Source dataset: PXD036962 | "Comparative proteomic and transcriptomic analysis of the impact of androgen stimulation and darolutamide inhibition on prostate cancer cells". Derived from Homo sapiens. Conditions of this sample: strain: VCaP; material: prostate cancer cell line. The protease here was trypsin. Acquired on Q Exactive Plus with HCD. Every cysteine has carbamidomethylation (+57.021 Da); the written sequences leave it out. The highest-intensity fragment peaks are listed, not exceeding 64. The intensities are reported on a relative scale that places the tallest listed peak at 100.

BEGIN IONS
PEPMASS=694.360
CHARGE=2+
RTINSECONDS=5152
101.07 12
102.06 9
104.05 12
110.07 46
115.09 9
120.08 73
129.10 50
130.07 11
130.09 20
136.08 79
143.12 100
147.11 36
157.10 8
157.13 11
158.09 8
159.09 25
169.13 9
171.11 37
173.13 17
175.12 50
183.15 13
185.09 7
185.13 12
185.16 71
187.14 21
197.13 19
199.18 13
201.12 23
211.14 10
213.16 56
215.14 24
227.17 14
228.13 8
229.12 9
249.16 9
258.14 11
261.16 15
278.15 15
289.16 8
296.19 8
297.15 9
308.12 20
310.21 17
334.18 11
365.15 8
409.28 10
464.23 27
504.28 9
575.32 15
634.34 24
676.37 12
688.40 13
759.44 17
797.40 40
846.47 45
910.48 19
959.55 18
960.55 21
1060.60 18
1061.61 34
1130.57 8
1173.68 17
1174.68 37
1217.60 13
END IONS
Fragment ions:
  147.11 y1 +K
  278.15 y2 +M
  464.23 y3 +W
  634.34 y5 +GL
  797.40 y6 +Y
  910.48 y7 +I
  1130.57 y9 +GY
  1217.60 y10 +S
  171.11 b2 +GI
  258.14 b3 +S
  129.10 y1-H2O
  130.09 y1-NH3
  297.15 b4-H2O
  143.12 a2
  308.12 int(SGY)
  334.18 int(GYI)
  104.05 Imm-M
  136.08 Imm-Y
  159.09 Imm-W
Match: GISGYIYGLWMK
Estimated confidence: 99%
Runners-up: none close
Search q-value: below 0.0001; Source protein: Transcription initiation factor TFIID subunit 2 (TAF2, Q6P1X5); Residues: 372-383; Protein's organism: Homo sapiens; Neutral mass: 1386.705 Da; Order not shown by the fragments: G1-I2, G4-Y5, G8-L9
Further peaks fit a co-eluting peptide: VILTLSAIATLDR (2+, m/z 693.43): y1 175.12, b2 213.16, y4 504.28, y5 575.32, y6 688.40, y7 759.44, y8 846.47, y9 959.55, y10 1060.60, y11 1173.68